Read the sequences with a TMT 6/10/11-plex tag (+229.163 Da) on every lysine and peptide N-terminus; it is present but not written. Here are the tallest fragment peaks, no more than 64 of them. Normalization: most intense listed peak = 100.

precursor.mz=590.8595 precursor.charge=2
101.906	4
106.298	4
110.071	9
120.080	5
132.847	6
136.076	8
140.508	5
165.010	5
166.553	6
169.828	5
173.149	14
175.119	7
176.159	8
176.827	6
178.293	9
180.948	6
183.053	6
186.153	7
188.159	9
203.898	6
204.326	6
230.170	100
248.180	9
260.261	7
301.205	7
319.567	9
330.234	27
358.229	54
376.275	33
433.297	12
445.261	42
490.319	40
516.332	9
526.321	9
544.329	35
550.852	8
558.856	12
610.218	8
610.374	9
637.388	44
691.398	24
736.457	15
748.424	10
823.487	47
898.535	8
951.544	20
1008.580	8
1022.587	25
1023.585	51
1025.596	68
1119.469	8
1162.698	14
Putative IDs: {"QSVFGGK": "99%"}
Calculated mass: 1179.7018 Da; Error: +2.3 ppm; Bond coverage: 6 of 6; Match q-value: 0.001; Species: Canis lupus
Labelled peaks: 376.275 y1, 433.297 y2, 490.319 y3, 637.388 y4, 736.457 y5, 823.487 y6, 358.229 b1, 445.261 b2, 544.329 b3, 691.398 b4, 748.424 b5, 526.321 b3-H2O, 330.234 a1, 516.332 a3, 120.080 imm(F), 230.170 tag ion

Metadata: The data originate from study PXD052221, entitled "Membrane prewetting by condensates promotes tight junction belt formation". Biological source: Canis lupus familiaris. Experimental condition: strain: MDCK-II. Peptides were generated by digestion with trypsin. Instrument | Orbitrap Fusion Lumos.